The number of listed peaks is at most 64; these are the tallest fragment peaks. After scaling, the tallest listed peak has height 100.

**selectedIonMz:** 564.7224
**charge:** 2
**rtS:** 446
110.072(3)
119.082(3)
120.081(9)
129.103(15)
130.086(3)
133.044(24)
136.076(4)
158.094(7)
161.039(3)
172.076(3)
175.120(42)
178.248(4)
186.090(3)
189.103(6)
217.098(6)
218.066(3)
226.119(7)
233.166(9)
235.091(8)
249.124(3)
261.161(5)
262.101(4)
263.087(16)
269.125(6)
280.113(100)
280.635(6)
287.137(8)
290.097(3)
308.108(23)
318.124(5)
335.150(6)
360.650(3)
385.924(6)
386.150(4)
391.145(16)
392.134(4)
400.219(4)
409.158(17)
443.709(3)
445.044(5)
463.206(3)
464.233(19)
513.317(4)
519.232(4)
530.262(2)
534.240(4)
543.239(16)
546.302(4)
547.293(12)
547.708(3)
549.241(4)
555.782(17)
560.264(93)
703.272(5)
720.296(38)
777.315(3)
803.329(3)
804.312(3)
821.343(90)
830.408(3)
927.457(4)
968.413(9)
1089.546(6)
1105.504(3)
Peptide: C[Carbamidomethyl]FTC[Carbamidomethyl]PQC[Carbamidomethyl]R [0.99]
PTMs: carbamidomethylation on C1, carbamidomethylation on C4 and carbamidomethylation on C7
Formula: C44H69N15O14S3
Error: -0.7 ppm
Explained intensity: 70%
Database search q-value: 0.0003
Measured neutral mass: 1127.430 Da
Peak annotations: 120.08 [imm. F], 133.04 [a1], 158.09 [y1-NH3], 175.12 [y1], 226.12 [internal-PQ], 249.12 [internal-FT], 280.11 [a2], 280.64 [y4++], 290.10 [b2-H2O], 308.11 [b2], 318.12 [y2-NH3], 335.15 [y2], 360.65 [y5++], 386.15 [internal-C[Carbamidomethyl]PQ], 391.15 [b3-H2O], 409.16 [b3], 463.21 [y3], 543.24 [y4-NH3], 560.26 [y4], 703.27 [y5-NH3], 720.30 [y5], 803.33 [y6-H2O], 804.31 [y6-NH3], 821.34 [y6], 968.41 [y7]

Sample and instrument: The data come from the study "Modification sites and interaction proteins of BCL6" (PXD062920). Taxonomy: Homo sapiens. Sample conditions: material: BCL6 immunocomplex gel band; extract: BCL6 immunoprecipitation, in-gel trypsin digest; treatment: bait: BCL6. Digestion enzyme: trypsin. MS instrument: Orbitrap Fusion Lumos | fragmentation: HCD.